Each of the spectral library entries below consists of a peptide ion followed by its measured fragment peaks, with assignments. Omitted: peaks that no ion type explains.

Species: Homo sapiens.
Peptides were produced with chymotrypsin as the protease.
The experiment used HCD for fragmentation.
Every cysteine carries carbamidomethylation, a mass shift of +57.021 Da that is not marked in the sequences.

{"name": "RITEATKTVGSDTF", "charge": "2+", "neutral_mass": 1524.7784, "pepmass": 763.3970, "MZ": [217.083, 267.135, 361.137, 442.255, 451.261, 491.790, 500.285, 500.795, 508.206, 526.217, 563.817, 571.322, 572.822, 621.331, 625.285, 630.336, 671.855, 672.366, 680.860, 726.333, 754.394, 800.466, 854.429, 883.503, 901.514, 972.587, 1000.582, 1057.604, 1259.663], "height": [7, 19, 28, 12, 8, 10, 16, 9, 14, 12, 12, 18, 8, 17, 16, 100, 32, 34, 30, 12, 69, 56, 8, 11, 24, 19, 47, 13, 9], "assignment": ["internal-DT", "y2", "internal-GSDT", "b8-H2O^2+", "b8^2+", "b9-H2O^2+", "b4", "b9^2+", "y5-H2O", "y5", "b11-H2O^2+", "b5", "b11^2+", "b12-H2O^2+", "y6", "b12^2+", "b13-H2O^2+", "b6", "b13^2+", "y7", "prec-H2O^2+", "b7", "y8", "b8-H2O", "b8", "a9", "b9", "b10", "b12"]}
Reliability: high